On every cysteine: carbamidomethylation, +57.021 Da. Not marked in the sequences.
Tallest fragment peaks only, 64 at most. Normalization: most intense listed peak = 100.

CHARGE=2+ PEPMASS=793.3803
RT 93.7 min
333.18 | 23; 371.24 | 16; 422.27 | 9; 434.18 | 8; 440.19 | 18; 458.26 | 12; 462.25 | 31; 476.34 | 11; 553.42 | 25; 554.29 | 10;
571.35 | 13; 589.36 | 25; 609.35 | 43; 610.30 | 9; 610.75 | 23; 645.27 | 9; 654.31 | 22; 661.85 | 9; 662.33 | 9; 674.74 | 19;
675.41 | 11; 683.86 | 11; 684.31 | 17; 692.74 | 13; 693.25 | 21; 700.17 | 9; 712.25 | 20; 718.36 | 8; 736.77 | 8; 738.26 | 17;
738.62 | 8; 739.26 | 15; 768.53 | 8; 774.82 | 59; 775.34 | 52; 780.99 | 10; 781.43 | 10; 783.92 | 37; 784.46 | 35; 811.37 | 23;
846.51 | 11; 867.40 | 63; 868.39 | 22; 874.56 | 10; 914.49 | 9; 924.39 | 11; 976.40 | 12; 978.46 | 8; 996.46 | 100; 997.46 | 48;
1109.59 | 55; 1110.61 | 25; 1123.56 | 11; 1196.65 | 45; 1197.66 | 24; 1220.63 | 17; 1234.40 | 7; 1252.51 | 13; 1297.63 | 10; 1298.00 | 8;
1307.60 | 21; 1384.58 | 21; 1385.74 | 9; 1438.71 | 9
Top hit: LSSTSLEEEFESVK selected as M+1 (confidence 90%); FMSPQALVSDAEYK (confidence 5%)
PTMs: none; Chemical formula: C68H109N15O28; Calculated monoisotopic mass: 1583.7566 Da; Share of listed intensity explained: 57%; Bonds covered: 12 of 13; Precursor neutral mass: 1584.746 Da (M+1 peak); Residues whose order the peaks leave open: S12-V13
Interpreted peaks (best match): 996.46 [y_8], 867.40 [y_7], 1109.59 [y_9], 997.46 [y_8 13C], 1196.65 [y_10], 609.35 [y_5], 783.92 [parent-18(2+)], 462.25 [y_4], 589.36 [b_6], 1110.61 [y_9 13C], 1197.66 [y_10 13C], 333.18 [y_3], 868.39 [y_7 13C], 1384.58 [y_12], 738.26 [y_6], 371.24 [b_4-18], 571.35 [b_6-18], 692.74 [y_12(2+)], 1252.51 [b_11], 458.26 [b_5-18], 976.40 [b_9], 476.34 [b_5], 1123.56 [b_10], 1297.63 [y_11], 1385.74 [y_12 13C], 1438.71 [b_13], 610.30 [y_5 13C], 736.77 [y_13(2+)], 978.46 [y_8-18], 434.18 [y_7(2+)], 718.36 [b_7]

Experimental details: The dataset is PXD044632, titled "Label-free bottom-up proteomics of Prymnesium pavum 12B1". The sample originates from Prymnesium parvum. Recorded for this sample: strain: 12B1; material: lyophilized cell pellet; extract: tryptic peptides (urea/SDS lysate). Proteins were cut into peptides with trypsin. MS2 spectra: CID, acquired on Orbitrap Fusion. MS2 resolution: low (0.5 m/z tolerance).